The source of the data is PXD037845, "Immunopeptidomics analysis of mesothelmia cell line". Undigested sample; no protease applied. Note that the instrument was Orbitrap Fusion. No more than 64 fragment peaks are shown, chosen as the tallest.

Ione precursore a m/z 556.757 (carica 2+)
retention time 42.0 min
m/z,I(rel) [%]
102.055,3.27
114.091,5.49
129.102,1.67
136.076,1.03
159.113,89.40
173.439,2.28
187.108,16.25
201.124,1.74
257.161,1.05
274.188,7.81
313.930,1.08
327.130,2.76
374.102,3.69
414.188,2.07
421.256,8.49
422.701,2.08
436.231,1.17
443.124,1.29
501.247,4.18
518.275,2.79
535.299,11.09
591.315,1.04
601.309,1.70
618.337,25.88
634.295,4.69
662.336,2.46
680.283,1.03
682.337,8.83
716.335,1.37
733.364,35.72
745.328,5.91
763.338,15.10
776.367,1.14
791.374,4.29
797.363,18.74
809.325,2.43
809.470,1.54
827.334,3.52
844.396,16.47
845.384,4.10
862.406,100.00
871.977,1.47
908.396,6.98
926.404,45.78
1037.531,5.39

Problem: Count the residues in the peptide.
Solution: Residue count: 9.

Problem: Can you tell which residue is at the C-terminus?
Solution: It is valine (V).

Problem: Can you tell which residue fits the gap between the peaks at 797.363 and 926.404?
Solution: The residue matching the gap of 129.041 is glutamate (E), residue mass 129.043.

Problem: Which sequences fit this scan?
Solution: SVEDM(ox)NFRV
Conf.: 99%

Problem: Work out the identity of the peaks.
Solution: 102.055 immonium E; 159.113 a2; 187.108 b2; 257.161 y2-NH3; 274.188 y2; 421.256 y3; 518.275 y4-NH3; 535.299 y4; 618.337 y5-CH4SO; 682.337 y5; 733.364 y6-CH4SO; 797.363 y6; 862.406 y7-CH4SO; 908.396 y7-H2O; 926.404 y7

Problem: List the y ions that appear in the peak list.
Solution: y2, y3, y4, y5, y6 and y7.